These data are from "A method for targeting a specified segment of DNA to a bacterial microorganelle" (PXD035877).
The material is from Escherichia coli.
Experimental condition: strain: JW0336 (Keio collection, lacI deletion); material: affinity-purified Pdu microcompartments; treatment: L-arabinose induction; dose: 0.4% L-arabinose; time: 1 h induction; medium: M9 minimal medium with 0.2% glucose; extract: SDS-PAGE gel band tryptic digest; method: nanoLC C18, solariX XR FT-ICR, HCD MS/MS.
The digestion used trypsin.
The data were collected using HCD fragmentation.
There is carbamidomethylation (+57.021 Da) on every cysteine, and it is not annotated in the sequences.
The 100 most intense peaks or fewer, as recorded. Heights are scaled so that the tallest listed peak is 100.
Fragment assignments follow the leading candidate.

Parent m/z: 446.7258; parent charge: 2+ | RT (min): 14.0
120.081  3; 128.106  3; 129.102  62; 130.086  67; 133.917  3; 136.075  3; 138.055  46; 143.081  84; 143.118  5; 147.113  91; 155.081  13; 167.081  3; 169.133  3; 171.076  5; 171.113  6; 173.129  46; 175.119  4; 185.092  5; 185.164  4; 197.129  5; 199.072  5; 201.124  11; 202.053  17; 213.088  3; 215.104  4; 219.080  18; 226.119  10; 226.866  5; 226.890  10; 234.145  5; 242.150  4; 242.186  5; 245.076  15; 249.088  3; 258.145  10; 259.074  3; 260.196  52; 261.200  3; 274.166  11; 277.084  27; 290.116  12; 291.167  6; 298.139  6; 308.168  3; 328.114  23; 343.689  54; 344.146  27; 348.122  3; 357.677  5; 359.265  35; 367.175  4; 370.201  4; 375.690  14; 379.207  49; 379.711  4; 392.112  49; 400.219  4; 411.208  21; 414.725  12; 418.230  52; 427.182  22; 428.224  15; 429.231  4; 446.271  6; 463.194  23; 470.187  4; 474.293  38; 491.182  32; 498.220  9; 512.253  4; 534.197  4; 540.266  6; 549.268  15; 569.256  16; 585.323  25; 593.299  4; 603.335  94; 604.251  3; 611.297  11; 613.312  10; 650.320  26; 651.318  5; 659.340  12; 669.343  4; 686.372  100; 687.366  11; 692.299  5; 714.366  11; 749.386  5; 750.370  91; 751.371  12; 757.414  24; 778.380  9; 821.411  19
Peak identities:
- y1, 147.113
- y2, 260.196
- y3, 359.265
- y4, 474.293
- y5, 603.335
- y6, 750.370
- y6^2, 375.690
- y7, 821.411
- y7^2, 411.208
- b2, 143.081
- b3, 290.116
- y1-18, 129.102
- y1-17, 130.086
- y2-18, 242.186
- y5-18, 585.323
- y6-64, 686.372
- y6-64^2, 343.689
- y6-17^2, 367.175
- y7-64, 757.414
- y7-64^2, 379.207
- b3-64, 226.119
- b5-64, 470.187
- b6-64, 569.256
- precursor-64^2, 414.725
- internal-EDV, 344.146
- internal-AM(+15.99)E, 348.122
- internal-M(+15.99)ED, 392.112
- internal-M(+15.99)EDV, 491.182
- y2 13C, 261.200
- y7-64^2 13C, 379.711
- y6 13C, 751.371
Possible peptides:
1) AAM(+15.99)EDVLK: 0.99
Molecular formula: C37H65N9O14S | Calculated monoisotopic mass: 891.4372 Da | Mass error: -0.1 ppm | Matched intensity: 64% | Backbone bonds with an ion: 7 of 7 | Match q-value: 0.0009 | Source protein: S-ribosylhomocysteine lyase (luxS, Q8X902)